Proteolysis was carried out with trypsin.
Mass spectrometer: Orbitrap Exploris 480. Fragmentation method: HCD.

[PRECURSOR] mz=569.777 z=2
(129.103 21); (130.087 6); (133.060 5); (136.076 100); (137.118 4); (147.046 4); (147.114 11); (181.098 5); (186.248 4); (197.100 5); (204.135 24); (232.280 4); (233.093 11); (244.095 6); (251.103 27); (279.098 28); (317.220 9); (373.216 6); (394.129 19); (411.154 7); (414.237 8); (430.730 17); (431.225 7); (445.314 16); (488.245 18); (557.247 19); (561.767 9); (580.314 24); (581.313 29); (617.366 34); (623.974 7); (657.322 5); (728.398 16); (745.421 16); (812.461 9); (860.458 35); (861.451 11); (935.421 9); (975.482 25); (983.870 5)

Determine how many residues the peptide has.
10 residues in total.

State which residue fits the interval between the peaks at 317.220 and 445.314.
Gap 128.094: lysine (K), residue mass 128.095.

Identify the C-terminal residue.
K, that is, lysine.

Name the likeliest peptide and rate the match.
  YDDQGDKIGK 0.99

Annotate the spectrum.
136.08 -> imm(Y) | 860.46 -> y8 | 617.37 -> y6 | 279.10 -> b2 | 251.10 -> a2 | 975.48 -> y9 | 204.14 -> y2 | 129.10 -> y1-18 | 394.13 -> b3 | 488.25 -> y9(2+) | 430.73 -> y8(2+) | 728.40 -> y7-17 | 745.42 -> y7 | 445.31 -> y4 | 147.11 -> y1 | 935.42 -> b8 | 317.22 -> y3 | 414.24 -> internal GDKI | 130.09 -> y1-17 | 244.10 -> internal DQ | 373.22 -> y7(2+)

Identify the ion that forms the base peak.
At m/z 136.076 the ion is imm(Y), which denotes the immonium ion of tyrosine.

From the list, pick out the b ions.
b2, b3 and b8.

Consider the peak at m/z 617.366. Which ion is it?
m/z 617.366 is due to y6, that is, the last 6 residues (GDKIGK), charge 1+.

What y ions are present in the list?
y1, y2, y3, y4, y6, y7, y8 and y9.